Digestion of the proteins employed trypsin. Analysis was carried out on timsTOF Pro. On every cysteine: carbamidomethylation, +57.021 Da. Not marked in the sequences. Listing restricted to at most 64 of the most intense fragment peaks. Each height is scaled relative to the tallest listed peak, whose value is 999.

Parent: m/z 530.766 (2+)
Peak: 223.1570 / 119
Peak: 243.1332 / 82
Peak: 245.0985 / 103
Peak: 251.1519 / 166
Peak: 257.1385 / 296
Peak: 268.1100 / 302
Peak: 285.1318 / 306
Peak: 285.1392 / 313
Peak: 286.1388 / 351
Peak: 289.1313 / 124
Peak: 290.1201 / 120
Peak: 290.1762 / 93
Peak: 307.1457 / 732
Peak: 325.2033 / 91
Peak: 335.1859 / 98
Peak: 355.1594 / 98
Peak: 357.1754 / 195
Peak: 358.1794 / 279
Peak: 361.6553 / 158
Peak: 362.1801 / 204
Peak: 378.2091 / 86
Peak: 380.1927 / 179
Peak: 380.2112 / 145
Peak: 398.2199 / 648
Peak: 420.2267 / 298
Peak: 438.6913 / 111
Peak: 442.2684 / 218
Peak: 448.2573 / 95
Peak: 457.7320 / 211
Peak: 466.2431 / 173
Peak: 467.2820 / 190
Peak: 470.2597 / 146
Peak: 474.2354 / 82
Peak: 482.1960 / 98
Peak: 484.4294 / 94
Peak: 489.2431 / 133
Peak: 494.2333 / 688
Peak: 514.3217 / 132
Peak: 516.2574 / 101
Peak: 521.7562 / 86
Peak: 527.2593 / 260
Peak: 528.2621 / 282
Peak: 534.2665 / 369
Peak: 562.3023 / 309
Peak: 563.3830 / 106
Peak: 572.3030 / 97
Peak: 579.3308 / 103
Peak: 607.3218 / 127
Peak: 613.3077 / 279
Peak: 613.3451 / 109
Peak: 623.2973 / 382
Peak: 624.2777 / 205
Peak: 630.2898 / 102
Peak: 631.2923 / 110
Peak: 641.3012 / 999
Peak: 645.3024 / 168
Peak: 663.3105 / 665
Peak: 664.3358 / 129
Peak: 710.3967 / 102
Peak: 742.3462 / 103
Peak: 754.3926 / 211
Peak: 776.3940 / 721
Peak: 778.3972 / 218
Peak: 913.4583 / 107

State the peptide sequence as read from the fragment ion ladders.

The precursor's neutral mass is 1059.517 Da, given m/z 530.766 and charge 2+.

With water plus a proton (19.018) as the starting point, the y ladder from the C-terminus reads:
y2 307.1457: +288.1279 = a gap that may be C(+57.02) + K (this step gives no order)
y3 420.2267: +113.0810 = L/I
y4 534.2665: +114.0398 = N
y5 663.3105: +129.0440 = E
y6 776.3940: +113.0835 = L/I
y7 913.4583: +137.0643 = H
Subtracting the last y ion from MH+: 147.07 = F

We read the b series from the N-terminus, starting from a proton (1.007):
b2 285.1318: +284.1245 = a gap that may be F + H (this step gives no order)
b3 398.2199: +113.0881 = L/I
b4 527.2593: +129.0394 = E
b5 641.3012: +114.0419 = N
b6 754.3926: +113.0914 = L/I
The last b ion falls 288.12 short of MH+ minus water, which corresponds to a gap that may be C(+57.02) + K (this step gives no order)

These steps get as far as FHLENL(288.1279 Da), leaving the gaps open. Read L as L or I.

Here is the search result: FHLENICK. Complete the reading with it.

C(cam)K weighs 288.126, for the gap of 288.1279.
Total: 1059.517 Da calculated, 1059.517 Da from the precursor.

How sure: secure, 99%
Assignments: 641.30 b_5; 307.15 y_2; 776.39 y_6; 494.23 int(HLEN); 663.31 y_5; 398.22 b_3; 623.30 b_5-18; 534.27 y_4; 285.13 b_2; 420.23 y_3; 257.14 a_2; 613.31 a_5; 527.26 b_4; 754.39 b_6; 624.28 b_5-17; 357.18 int(LEN); 380.19 y_6-17(2+); 645.30 y_5-18; 470.26 int(LENI); 380.21 b_3-18; 289.13 y_2-18; 290.12 y_2-17; 913.46 y_7; 516.26 y_4-18; 521.76 precursor-18(2+); 243.13 int(LE)